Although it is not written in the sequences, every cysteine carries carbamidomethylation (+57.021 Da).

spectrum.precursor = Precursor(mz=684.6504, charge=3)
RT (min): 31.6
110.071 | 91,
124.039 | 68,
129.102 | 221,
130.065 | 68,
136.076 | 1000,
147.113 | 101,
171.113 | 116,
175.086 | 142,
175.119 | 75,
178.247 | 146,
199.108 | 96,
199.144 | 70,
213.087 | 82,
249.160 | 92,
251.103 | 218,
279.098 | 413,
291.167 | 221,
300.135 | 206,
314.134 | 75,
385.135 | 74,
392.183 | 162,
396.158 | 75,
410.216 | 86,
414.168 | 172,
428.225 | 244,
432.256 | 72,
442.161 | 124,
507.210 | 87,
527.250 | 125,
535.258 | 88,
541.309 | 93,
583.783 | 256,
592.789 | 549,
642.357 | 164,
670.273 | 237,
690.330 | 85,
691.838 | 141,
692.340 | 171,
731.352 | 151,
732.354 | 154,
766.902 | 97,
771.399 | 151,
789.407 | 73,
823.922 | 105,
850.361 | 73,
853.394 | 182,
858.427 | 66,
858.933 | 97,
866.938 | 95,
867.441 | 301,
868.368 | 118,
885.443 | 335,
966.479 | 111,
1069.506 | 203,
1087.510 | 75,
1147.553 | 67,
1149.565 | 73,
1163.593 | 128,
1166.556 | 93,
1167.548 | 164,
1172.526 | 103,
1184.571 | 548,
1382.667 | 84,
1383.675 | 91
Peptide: YDYIDPTPW[Oxidation]NETIHSGK
Est. probability: 0.90
Modifications: oxidation on W9; Chemical formula: C93H130N22O31; Mass error: +1.0 ppm; Intensity explained: 72%; Backbone bonds with an ion: 12 of 16; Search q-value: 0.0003; Neutral mass: 2050.929 Da; Order taken from the database: Y1-D2, I4-D5, P6-T7, S15-G16
Annotation:
136.076  imm Y
592.789  y10^2+
1184.571  y10
279.098  b2
885.443  y8
583.783  y10-18^2+
428.225  y4
670.273  b5
291.167  y3
129.102  y1-18
251.103  a2
300.135  internal PW[Oxidation]
1069.506  y9-18
414.168  a3
692.340  y12^2+ M+1
1167.548  y10-17
642.357  y6
392.183  internal DYI
771.399  y7
691.838  y12^2+
442.161  b3
868.368  b7
171.113  internal PT-28
147.113  y1
199.108  internal PT
1166.556  y10-18
541.309  y5
110.071  imm H
1383.675  y12 M+1
535.258  y9-18^2+
507.210  internal DYID
410.216  y4-18
1382.667  y12
213.087  internal DP
314.134  internal DPT
1087.510  y9
850.361  b7-18

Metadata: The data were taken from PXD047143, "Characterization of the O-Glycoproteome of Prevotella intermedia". Source organism: Prevotella intermedia ATCC 25611 = DSM 20706. Conditions of this sample: strain: ATCC 25611. Digestion: trypsin. Data were collected on Orbitrap Fusion Lumos.